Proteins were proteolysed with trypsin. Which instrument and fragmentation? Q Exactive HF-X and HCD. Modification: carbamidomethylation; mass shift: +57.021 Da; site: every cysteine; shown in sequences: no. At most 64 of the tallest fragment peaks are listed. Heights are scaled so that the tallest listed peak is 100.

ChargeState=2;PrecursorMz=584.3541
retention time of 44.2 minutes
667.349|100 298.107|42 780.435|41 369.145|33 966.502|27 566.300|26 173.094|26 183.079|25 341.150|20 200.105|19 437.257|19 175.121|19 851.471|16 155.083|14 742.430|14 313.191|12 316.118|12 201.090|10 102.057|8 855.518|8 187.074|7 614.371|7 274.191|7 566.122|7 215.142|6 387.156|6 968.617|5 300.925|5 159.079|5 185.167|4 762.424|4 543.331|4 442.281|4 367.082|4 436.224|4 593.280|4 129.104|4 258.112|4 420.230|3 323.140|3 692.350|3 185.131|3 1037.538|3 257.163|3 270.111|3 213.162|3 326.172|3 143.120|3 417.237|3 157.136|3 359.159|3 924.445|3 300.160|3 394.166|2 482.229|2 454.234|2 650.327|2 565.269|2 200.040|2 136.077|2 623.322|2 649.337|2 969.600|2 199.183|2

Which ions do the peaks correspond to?
y1+ +R at 175.12, y4+ +PLG at 442.28, y5+ +T at 543.33, y6+ +A at 614.37, y7+ +Q at 742.43, y8+ +I at 855.52, b2+ +AQ at 200.11, b3+ +L at 313.19, b2-NH3+ at 183.08

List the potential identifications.
AQLIQATPLGR
Probability: 99%

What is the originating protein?
Glucose 1-dehydrogenase (RAK27_07250, A0AAW9K847, Carnobacterium maltaromaticum), residues 198 to 208.